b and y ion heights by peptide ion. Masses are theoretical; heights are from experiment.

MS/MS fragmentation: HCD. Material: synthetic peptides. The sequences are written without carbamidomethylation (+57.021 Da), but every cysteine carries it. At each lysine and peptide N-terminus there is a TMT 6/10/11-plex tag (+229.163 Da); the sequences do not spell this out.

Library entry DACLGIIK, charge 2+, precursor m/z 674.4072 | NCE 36
345.1971	71	b1
376.2757	100	y1
416.2343	39	b2
489.3598	38	y2
576.2649	27	b3
659.4653	25	y4
689.3490	11	b4
746.3704	23	b5
859.4545	42	b6
932.5800	12	y6
972.5386	37	b7
1003.6171	46	y7

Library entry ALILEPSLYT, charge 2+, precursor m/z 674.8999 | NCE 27
283.1288	23	y2
414.2914	2	b2
527.3754	10	b3
580.2977	13	y5
640.4595	18	b4
769.5021	100	b5
866.5549	1	b6
953.5869	30	b7
1066.6710	50	b8

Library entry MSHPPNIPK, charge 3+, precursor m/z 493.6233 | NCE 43
237.1679	4	y2^2+
293.1544	7	b3^2+
341.6808	2	b4^2+
361.2107	24	b1
376.2757	22	y1
399.2578	1	y5^2+
447.2287	7	b6^2+
447.7841	4	y6^2+
448.2427	46	b2
473.3285	100	y2
585.3016	40	b3
586.4125	5	y3
700.4555	4	y4
797.5082	4	y5

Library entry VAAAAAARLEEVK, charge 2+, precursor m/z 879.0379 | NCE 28
329.2386	65	b1
376.2757	100	y1
400.2757	47	b2
471.3128	43	b3
475.3441	73	y2
542.3500	27	b4
577.3481	16	b10^2+
604.3867	42	y3
613.3871	12	b5
641.8694	27	b11^2+
684.4242	25	b6
691.4037	15	b12^2+
714.9222	17	y12^2+
846.5134	24	y5
911.5624	13	b8
1153.6891	21	b10
1215.7258	13	y9
1282.7317	35	b11
1286.7629	15	y10
1381.8000	11	b12
1428.8372	27	y12

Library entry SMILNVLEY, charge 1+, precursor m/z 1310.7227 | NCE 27
448.2427	12	b2
561.3268	26	b3
674.4108	36	b4
788.4538	50	b5
887.5222	100	b6
1000.6063	71	b7
1129.6488	80	b8

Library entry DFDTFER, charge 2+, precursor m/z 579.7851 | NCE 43
175.1190	100	y1
304.1616	7	y2
345.1971	36	b1
451.2299	6	y3
492.2656	13	b2
552.2776	49	y4
607.2925	63	b3
667.3046	3	y5
708.3402	23	b4
814.3730	18	y6
855.4086	5	b5

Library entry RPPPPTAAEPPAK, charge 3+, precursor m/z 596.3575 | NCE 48
193.6393	2	b1^2+
242.1657	5	b2^2+
272.6864	56	y3^2+
290.6920	20	b3^2+
321.2128	18	y4^2+
339.2184	78	b4^2+
376.2757	89	y1
386.2713	38	b1
387.7448	33	b5^2+
421.2527	2	y6^2+
438.2687	51	b6^2+
447.3128	67	y2
473.7872	44	b7^2+
483.3241	3	b2
507.2951	4	y8^2+
509.3058	15	b8^2+
544.3656	100	y3
573.8271	5	b9^2+
604.3478	7	y10^2+
641.4184	39	y4
841.4981	1	y6
875.5300	4	b6
946.5671	4	b7
1017.6043	2	b8
1146.6469	3	b9

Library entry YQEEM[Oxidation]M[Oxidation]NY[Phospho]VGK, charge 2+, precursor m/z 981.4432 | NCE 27
376.2757	41	y1
393.2336	64	b1
433.2972	100	y2
521.2921	59	b2
532.3656	34	y3
650.3347	59	b3
775.3953	13	y4
779.3773	53	b4
785.3300	12	y10^2+
889.4382	25	y5
926.4127	27	b5
1036.4736	23	y6
1183.5090	18	y7
1187.4911	11	b7
1312.5516	15	y8
1430.5206	16	b8
1529.5891	18	b9
1586.6106	11	b10

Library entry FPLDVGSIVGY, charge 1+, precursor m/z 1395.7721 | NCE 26
377.2386	27	b1
474.2914	2	b2
587.3754	14	b3
694.3770	1	y7
702.4024	81	b4
801.4708	43	b5
858.4922	18	b6
945.5243	34	b7
1019.5408	44	y10
1058.6084	72	b8
1157.6768	100	b9
1214.6982	30	b10

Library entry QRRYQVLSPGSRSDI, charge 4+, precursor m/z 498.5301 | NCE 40
132.1019	6	y1
257.6686	3	b2^2+
278.5030	5	b4^3+
321.1891	52	b5^3+
335.7191	6	b3^2+
354.2120	39	b6^3+
366.1878	47	y7^2+
391.9066	36	b7^3+
417.2508	20	b4^2+
420.9173	31	b8^3+
453.2682	3	b9^3+
472.2754	6	b10^3+
481.2801	39	b5^2+
530.8143	36	b6^2+
577.2940	19	y5
587.3563	29	b7^2+
620.6728	10	b14^3+
630.8724	28	b8^2+
634.3155	97	y6
707.9095	6	b10^2+
731.3682	100	y7
818.4003	29	y8
931.4843	5	y9

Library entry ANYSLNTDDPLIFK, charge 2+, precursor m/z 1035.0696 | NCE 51
301.2073	90	b1
376.2757	33	y1
415.2502	100	b2
523.3442	22	y2
578.3136	35	b3
636.4282	5	y3
665.3456	31	b4
778.4297	7	b5
846.5651	2	y5
892.4726	4	b6
1108.5472	1	b8
1223.5742	1	b9

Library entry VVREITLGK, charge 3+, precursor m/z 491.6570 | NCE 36
273.6943	5	y3^2+
292.7077	30	b3^2+
324.2181	1	y4^2+
329.2386	15	b1
357.2290	28	b4^2+
376.2757	15	y1
413.7710	7	b5^2+
428.3070	13	b2
433.2972	100	y2
464.2949	11	b6^2+
520.8369	6	b7^2+
523.3320	2	y7^2+
546.3813	44	y3
549.3477	4	b8^2+
572.8662	9	y8^2+
647.4290	32	y4
713.4507	2	b4
760.5130	10	y5
826.5348	2	b5
889.5556	6	y6
927.5825	2	b6
1040.6665	2	b7
1097.6880	2	b8